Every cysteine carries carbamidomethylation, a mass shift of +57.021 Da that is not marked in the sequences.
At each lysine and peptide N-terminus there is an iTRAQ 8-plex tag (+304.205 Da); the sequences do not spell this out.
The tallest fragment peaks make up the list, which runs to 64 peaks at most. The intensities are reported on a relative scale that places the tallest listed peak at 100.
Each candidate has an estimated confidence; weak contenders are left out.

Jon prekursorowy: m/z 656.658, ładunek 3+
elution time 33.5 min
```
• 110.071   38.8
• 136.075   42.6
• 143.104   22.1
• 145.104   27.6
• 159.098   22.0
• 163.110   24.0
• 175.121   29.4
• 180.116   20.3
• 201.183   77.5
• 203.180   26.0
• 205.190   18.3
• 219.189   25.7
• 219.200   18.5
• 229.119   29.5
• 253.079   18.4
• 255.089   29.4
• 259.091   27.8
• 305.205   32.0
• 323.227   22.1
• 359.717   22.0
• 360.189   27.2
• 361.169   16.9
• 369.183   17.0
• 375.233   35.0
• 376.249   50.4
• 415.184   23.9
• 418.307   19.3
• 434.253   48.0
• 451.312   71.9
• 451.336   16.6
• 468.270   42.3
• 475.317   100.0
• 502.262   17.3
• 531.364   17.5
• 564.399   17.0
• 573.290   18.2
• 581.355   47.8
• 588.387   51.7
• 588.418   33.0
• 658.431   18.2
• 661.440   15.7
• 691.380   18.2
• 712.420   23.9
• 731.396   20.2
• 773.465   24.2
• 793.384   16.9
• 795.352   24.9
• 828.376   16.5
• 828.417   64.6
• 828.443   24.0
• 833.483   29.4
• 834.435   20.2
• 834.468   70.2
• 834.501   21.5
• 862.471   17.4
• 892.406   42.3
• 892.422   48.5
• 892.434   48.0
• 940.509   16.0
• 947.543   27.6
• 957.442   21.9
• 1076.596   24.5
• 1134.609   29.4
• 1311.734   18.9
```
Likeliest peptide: AVLMDLEPGTM[Oxidation]DSIR
Confidence in the match: 0.50
Other possibilities: AVLMDLEPGTM[Oxidation]DSLR (0.50)
Leucine and isoleucine cannot be told apart here.
Labelled peaks, assuming the first: 175.121: y1 | 361.169: y6-17^2+ | 375.233: y3 | 376.249: b1 | 475.317: b2 | 573.290: y5-64 | 588.387: b3 | 795.352: y7 | 828.417: y8-64 | 834.468: b5 | 892.422: y8 | 947.543: b6 | 1076.596: b7

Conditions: The sample was sourced from Arachis hypogaea. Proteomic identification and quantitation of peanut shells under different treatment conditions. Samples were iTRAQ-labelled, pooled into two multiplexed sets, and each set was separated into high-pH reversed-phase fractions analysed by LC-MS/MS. Sample conditions: run type: fraction series; material: shell; extract: high-pH reversed-phase peptide fraction; itraq channels: mixed treatment conditions. Enzyme: trypsin. The instrument used was TripleTOF 5600.